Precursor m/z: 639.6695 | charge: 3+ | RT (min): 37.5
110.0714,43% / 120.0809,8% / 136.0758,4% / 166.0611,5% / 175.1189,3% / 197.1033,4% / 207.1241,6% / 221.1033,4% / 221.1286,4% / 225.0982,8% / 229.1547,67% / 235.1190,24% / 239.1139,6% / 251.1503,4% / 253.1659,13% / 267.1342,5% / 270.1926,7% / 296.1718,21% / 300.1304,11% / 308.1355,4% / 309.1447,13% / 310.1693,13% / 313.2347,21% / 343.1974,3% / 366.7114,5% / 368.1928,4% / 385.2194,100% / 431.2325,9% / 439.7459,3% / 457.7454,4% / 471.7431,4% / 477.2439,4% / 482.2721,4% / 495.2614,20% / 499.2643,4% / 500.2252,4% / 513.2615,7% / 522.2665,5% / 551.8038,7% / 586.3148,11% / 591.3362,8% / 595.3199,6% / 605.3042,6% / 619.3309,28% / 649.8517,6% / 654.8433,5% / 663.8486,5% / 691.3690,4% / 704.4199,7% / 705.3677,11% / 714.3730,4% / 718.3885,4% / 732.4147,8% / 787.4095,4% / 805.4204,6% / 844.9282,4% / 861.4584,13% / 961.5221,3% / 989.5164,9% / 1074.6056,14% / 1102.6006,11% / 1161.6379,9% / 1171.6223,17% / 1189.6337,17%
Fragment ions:
b_3	385.2194
y_2	229.1547
imm H	110.0714
b_5	619.3309
PH internal	235.1190
b_8++	495.2614
b_10-H2O	1171.6223
b_10	1189.6337
a_9	1074.6056
b_2-NH3	253.1659
b_7	861.4584
b_5++	310.1693
b_12-H2O++	705.3677
b_10-H2O++	586.3148
b_9	1102.6006
a_10	1161.6379
b_8	989.5164
b_7++	431.2325
imm F	120.0809
a_5	591.3362
SH internal	225.0982
b_6	732.4147
b_9++	551.8038
b_2	270.1926
a_6	704.4199
PH-CO internal	207.1241
PHLEQ internal	605.3042
HT internal	239.1139
b_10++	595.3199
b_11++	663.8486
b_11-H2O++	654.8433
b_6++	366.7114
PHLEQL internal	718.3885
HL internal	251.1503
HTFN internal	500.2252
b_4	482.2721
SH-CO internal	197.1033
b_14++	844.9282
PHLE internal	477.2439
b_12++	714.3730
HT-H2O internal	221.1033
b_3-NH3	368.1928
a_8	961.5221
y_3	343.1974
Plausible peptides:
1. IRDPHLEQLSHTFNPL 0.99
PTMs: none | Molecular formula: C86H133N25O25 | Calculated monoisotopic mass: 1915.9904 Da | Intensity explained: 81% | Bond coverage: 13 of 15 | From protein: Tyrosinase copper-binding domain-containing protein (O3P69_015363, A0AAW0T582) | Organism: Scylla paramamosain | Observed mass: 1915.987 Da | Residues whose order the peaks leave open: I1-R2, P15-L16

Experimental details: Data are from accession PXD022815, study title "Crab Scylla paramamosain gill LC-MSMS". Sample: Scylla paramamosain. Proteolysis was carried out with trypsin. Recorded with HCD fragmentation (instrument: Orbitrap Fusion Lumos).